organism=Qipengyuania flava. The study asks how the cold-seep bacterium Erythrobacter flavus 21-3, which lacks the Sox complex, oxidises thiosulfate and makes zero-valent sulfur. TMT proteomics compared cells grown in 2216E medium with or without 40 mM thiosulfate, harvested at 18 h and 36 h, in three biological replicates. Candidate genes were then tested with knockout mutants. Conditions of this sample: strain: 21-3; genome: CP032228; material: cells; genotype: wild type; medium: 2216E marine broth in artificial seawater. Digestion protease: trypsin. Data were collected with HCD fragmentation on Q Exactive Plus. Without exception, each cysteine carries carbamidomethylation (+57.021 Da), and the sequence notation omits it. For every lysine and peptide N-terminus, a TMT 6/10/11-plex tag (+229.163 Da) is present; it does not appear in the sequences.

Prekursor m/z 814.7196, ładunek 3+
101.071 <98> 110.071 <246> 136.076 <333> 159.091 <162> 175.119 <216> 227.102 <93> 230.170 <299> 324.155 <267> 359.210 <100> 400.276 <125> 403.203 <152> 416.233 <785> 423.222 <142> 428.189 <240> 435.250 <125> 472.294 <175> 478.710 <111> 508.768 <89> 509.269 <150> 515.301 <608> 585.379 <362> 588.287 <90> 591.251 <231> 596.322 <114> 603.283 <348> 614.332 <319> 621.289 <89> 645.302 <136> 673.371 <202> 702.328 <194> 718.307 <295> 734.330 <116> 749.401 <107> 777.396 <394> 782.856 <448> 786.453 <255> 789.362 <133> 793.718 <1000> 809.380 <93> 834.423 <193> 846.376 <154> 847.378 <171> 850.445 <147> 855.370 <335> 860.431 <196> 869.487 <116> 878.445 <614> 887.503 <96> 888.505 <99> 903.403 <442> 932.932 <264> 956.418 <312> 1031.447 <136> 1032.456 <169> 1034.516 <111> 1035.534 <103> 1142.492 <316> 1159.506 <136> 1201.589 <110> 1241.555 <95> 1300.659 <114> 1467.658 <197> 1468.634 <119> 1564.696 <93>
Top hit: ADPTYTPPEVWTHDAENGGR
Assignment confidence: 99%
Molecular formula: C104[13C]4H157N28[15N]O36
Monoisotopic mass: 2441.1451 Da
Precursor error: -3.3 ppm
Explained intensity: 55%
Cleavages seen: 13 of 19
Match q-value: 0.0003
Measured neutral mass: 2441.137 Da
Fragment assignments:
101.071 <98> [?] 110.071 <246> [immonium H] 136.076 <333> [immonium Y] 159.091 <162> [immonium W] 175.119 <216> [y1] 227.102 <93> [internal-PE] 230.170 <299> [cleaved tag] 324.155 <267> [internal-PPE] 359.210 <100> [?] 400.276 <125> [?] 403.203 <152> [y4] 416.233 <785> [b2] 423.222 <142> [internal-PPEV] 428.189 <240> [y8^2] 435.250 <125> [?] 472.294 <175> [?] 478.710 <111> [y9^2] 508.768 <89> [?] 509.269 <150> [?] 515.301 <608> [?] 585.379 <362> [?] 588.287 <90> [?] 591.251 <231> [?] 596.322 <114> [b4-H2O] 603.283 <348> [y6] 614.332 <319> [b4] 621.289 <89> [y11^2] 645.302 <136> [?] 673.371 <202> [?] 702.328 <194> [?] 718.307 <295> [y7] 734.330 <116> [y13^2] 749.401 <107> [a5] 777.396 <394> [b5] 782.856 <448> [y14^2] 786.453 <255> [?] 789.362 <133> [?] 793.718 <1000> [?] 809.380 <93> [?] 834.423 <193> [?] 846.376 <154> [?] 847.378 <171> [?] 850.445 <147> [a6] 855.370 <335> [y8] 860.431 <196> [b6-H2O] 869.487 <116> [?] 878.445 <614> [b6] 887.503 <96> [?] 888.505 <99> [?] 903.403 <442> [?] 932.932 <264> [?] 956.418 <312> [y9] 1031.447 <136> [?] 1032.456 <169> [?] 1034.516 <111> [?] 1035.534 <103> [?] 1142.492 <316> [y10] 1159.506 <136> [?] 1201.589 <110> [b9] 1241.555 <95> [y11] 1300.659 <114> [b10] 1467.658 <197> [y13] 1468.634 <119> [?] 1564.696 <93> [y14]